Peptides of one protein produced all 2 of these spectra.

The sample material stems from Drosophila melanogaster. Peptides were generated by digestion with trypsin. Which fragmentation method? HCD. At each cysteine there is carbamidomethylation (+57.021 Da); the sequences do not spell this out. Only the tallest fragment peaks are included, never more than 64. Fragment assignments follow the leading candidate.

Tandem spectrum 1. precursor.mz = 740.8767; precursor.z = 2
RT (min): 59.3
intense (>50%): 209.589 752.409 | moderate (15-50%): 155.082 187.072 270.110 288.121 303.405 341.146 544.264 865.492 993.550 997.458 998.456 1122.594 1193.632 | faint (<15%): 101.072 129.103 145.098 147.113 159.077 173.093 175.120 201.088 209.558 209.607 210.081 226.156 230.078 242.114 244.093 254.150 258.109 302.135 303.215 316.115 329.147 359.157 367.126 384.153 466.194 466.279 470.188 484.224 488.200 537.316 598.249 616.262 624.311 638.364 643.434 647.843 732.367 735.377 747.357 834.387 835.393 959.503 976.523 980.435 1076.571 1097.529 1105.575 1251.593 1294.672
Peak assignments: y1 +K (147.113), y2 +R (303.215), y3 +Y (466.279), y4 +A (537.316), y5 +T (638.364), y6 +N (752.409), y7 +I (865.492), y8 +Q (993.550), y9 +E (1122.594), y10 +A (1193.632), y11 +T (1294.672), y11^2 (647.843), b2 +DA (187.072), b3 +T (288.121), b4 +A (359.157), b5 +E (488.200), b6 +Q (616.262), y1-H2O (129.103), y6-NH3 (735.377), y8-NH3 (976.523), y9-NH3 (1105.575), b3-H2O (270.110), b4-H2O (341.146), b5-H2O (470.188), b6-H2O (598.249), b10-H2O (997.458), a2 (159.077), prec-NH3^2 (732.367), int. AT-CO (145.098), int. AT-H2O (155.082), int. AT (173.093), int. AE (201.088), int. EQ (258.109), int. TAE (302.135), int. AEQ (329.147), imm(Q) (101.072)
Proposed peptide: DATAEQINTAYRK, probability 99%

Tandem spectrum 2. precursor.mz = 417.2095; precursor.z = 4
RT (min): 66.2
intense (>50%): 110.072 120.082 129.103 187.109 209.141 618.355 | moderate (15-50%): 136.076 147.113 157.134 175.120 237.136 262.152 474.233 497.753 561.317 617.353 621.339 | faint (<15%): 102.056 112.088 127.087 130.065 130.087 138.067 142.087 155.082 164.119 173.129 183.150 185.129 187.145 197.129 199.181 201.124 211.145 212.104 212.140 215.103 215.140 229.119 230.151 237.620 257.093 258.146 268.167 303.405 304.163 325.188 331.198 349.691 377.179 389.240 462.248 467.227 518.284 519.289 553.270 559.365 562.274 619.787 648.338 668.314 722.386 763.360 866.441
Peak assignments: y1 +R (175.120), y2 +E (304.163), y3 +Y (467.227), y7^2 (497.753), y8^2 +E (562.274), y9^2 +D (619.787), y10^2 +P (668.314), b2 +TK (230.151), b3 +T (331.198), y8-H2O^2 (553.270), b2-H2O (212.140), b8-H2O^2 (462.248), imm(E) (102.056), imm(R-NH3) (112.088), imm(Y) (136.076)
Proposed peptide: TKTPDEIREEYER, probability 99%
Further peaks fit a co-eluting peptide: HVPNLHVTYKPDSR (4+, m/z 416.48): b2 (237.136), y2 (262.152), y3 (377.179), y4 (474.233), b5 (561.317), y7 (866.441)

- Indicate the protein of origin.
  LD27406p (Dmel\CG8531, Q7K0W1).

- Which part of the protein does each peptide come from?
  DATAEQINTAYRK (25-37), TKTPDEIREEYER (98-110).

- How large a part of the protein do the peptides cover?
  Residues covered: 26; residues in the protein: 545; coverage: 5%.